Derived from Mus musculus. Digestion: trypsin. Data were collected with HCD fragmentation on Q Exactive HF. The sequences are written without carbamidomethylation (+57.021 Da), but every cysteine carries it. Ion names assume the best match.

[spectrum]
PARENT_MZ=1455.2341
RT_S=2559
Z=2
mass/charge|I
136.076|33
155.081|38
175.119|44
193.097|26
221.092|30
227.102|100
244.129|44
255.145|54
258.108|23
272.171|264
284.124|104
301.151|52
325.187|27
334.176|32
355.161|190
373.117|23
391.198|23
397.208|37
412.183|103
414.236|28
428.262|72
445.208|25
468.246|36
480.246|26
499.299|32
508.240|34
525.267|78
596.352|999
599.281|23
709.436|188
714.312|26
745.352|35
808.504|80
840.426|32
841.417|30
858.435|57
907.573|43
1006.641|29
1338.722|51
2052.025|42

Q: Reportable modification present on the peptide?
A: Yes, the peptide has succinylation on K13.

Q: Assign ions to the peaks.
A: y6 at 596.352, y2 at 272.171, int(PEQ) at 355.161, y7 at 709.436, int(GPE) at 284.124, int(GPEQ) at 412.183, int(PE) at 227.102, y8 at 808.504, y4 at 428.262, b8 at 858.435, y2-NH3 at 255.145, y13 at 1338.722, y1 at 175.119, y9 at 907.573, y18 at 2052.025, int(GP) at 155.081, int(LGPE) at 397.208, int(PEQL) at 468.246, b7 at 745.352, immonium Y at 136.076, b3 at 334.176, b8-H2O at 840.426, y5 at 499.299, b2 at 221.092, y10 at 1006.641, int(PAGV) at 325.187, int(PDCLK[Succinyl]) at 714.312, a2 at 193.097, int(PDC) at 373.117, int(EQ) at 258.108, b4 at 391.198, b6-H2O at 599.281

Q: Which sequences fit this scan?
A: GYLGPEQLPDCLK[Succinyl]GCDVVVIPAGVPR
How sure: 0.99

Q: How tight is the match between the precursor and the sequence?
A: The theoretical value, m/z 1455.2304, yields a relative error of +2.5 ppm.